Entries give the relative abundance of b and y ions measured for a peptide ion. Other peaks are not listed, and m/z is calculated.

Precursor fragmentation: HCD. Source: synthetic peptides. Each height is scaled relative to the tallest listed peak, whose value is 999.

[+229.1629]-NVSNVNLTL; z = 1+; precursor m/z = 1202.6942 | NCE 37
mz:344.213 ab:859 "b1"
mz:443.282 ab:500 "b2"
mz:530.314 ab:470 "b3"
mz:644.357 ab:999 "b4"
mz:743.425 ab:340 "b5"
mz:857.468 ab:490 "b6"
mz:970.552 ab:90 "b7"
mz:1071.600 ab:30 "b8"

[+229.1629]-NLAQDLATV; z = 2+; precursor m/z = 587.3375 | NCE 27
mz:118.086 ab:30 "y1"
mz:219.134 ab:759 "y2"
mz:290.171 ab:80 "y3"
mz:457.297 ab:70 "b2"
mz:528.334 ab:190 "b3"
mz:656.393 ab:140 "b4"
mz:771.420 ab:999 "b5"
mz:884.504 ab:480 "b6"
mz:955.541 ab:749 "b7"

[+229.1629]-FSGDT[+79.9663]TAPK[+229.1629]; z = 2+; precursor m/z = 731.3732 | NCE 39
mz:376.276 ab:210 "y1"
mz:377.239 ab:210 "b1"
mz:464.271 ab:90 "b2"
mz:473.328 ab:999 "y2"
mz:521.292 ab:60 "b3"
mz:544.366 ab:140 "y3"
mz:636.319 ab:290 "b4"
mz:645.413 ab:120 "y4"

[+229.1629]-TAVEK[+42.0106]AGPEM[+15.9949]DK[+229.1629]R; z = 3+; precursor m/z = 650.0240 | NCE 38
mz:175.119 ab:120 "y1"
mz:266.692 ab:999 "y2^2+"
mz:324.206 ab:50 "y3^2+"
mz:331.218 ab:110 "b1"
mz:397.723 ab:40 "y4^2+"
mz:400.739 ab:70 "b5^2+"
mz:402.255 ab:100 "b2"
mz:501.323 ab:130 "b3"
mz:510.771 ab:20 "y6^2+"
mz:532.377 ab:130 "y2"
mz:539.282 ab:30 "y7^2+"
mz:574.800 ab:20 "y8^2+"
mz:630.366 ab:230 "b4"
mz:647.404 ab:240 "y3"
mz:659.853 ab:40 "y9^2+"
mz:724.374 ab:20 "y10^2+"
mz:800.472 ab:140 "b5"
mz:809.427 ab:30 "y12^2+"
mz:871.509 ab:130 "b6"
mz:887.477 ab:40 "b12^2+"
mz:928.530 ab:110 "b7"
mz:1148.593 ab:10 "y8"
mz:1154.625 ab:30 "b9"
mz:1416.688 ab:20 "b11"

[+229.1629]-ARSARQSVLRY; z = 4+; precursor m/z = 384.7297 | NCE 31
mz:182.081 ab:86 "y1"
mz:229.158 ab:171 "b2^2+"
mz:257.831 ab:143 "b5^3+"
mz:300.517 ab:29 "b6^3+"
mz:301.207 ab:86 "b1"
mz:308.192 ab:57 "b4^2+"
mz:329.528 ab:57 "b7^3+"
mz:338.182 ab:171 "y2"
mz:362.551 ab:114 "b8^3+"
mz:386.243 ab:228 "b5^2+"
mz:400.245 ab:171 "b9^3+"
mz:450.272 ab:57 "b6^2+"
mz:451.266 ab:999 "y3"
mz:461.267 ab:143 "y7^2+"
mz:493.788 ab:29 "b7^2+"
mz:496.785 ab:114 "y8^2+"
mz:540.301 ab:314 "y9^2+"
mz:543.323 ab:86 "b8^2+"
mz:550.335 ab:285 "y4"
mz:599.865 ab:57 "b9^2+"
mz:637.367 ab:285 "y5"
mz:765.425 ab:114 "y6"

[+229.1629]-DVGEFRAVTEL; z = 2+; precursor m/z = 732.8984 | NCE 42
mz:132.102 ab:60 "y1"
mz:261.145 ab:20 "y2"
mz:345.197 ab:969 "b1"
mz:362.192 ab:40 "y3"
mz:444.266 ab:270 "b2"
mz:467.253 ab:350 "b6^2+"
mz:501.287 ab:290 "b3"
mz:502.772 ab:70 "b7^2+"
mz:552.306 ab:60 "b8^2+"
mz:602.830 ab:50 "b9^2+"
mz:630.330 ab:999 "b4"
mz:667.351 ab:120 "b10^2+"
mz:688.399 ab:40 "y6"
mz:777.398 ab:210 "b5"
mz:835.467 ab:270 "y7"
mz:964.510 ab:30 "y8"
mz:1021.531 ab:130 "y9"
mz:1103.605 ab:20 "b8"
mz:1120.600 ab:400 "y10"